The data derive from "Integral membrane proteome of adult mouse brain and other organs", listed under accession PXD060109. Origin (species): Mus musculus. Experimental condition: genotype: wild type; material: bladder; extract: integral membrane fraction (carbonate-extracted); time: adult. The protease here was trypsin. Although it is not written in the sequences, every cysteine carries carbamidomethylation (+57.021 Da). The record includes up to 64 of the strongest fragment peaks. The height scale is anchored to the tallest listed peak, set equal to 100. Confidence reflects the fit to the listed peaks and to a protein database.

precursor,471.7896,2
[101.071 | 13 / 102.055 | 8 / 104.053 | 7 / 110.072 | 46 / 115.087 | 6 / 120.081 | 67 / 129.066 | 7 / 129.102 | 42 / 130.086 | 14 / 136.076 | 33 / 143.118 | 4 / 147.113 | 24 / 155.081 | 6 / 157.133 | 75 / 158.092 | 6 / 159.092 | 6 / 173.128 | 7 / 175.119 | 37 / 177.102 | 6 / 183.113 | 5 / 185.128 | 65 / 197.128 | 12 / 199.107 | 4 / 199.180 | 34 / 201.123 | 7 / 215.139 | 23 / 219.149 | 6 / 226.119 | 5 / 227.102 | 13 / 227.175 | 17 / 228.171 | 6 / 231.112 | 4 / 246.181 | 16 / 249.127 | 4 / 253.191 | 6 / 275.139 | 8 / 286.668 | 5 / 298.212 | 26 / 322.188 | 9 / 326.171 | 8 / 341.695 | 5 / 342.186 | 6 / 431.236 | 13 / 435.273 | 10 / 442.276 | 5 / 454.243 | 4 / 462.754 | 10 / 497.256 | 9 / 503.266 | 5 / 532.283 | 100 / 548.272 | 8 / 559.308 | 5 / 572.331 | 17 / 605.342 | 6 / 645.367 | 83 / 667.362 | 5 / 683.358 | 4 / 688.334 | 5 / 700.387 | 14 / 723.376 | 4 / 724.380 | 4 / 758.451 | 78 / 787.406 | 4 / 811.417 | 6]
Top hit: ALLITNAAR
How sure: 0.99
Molecular formula: C41H75N13O12; Monoisotopic mass: 941.5658 Da; Precursor error: -1.2 ppm; Intensity explained: 51%; Bonds covered: 5 of 8; Source protein: Multidrug resistance-associated protein 1 (Abcc1, O35379); Taxon: Mus musculus; Neutral mass: 941.565 Da
Peak assignments:
y5 532.283
y6 645.367
y7 758.451
a2 157.133
b2 185.128
y1 175.119
int(LL-CO) 199.180
b3 298.212
int(IT) 215.139
int(LL) 227.175
y4 431.236
int(IT-H2O) 197.128
y1-NH3 158.092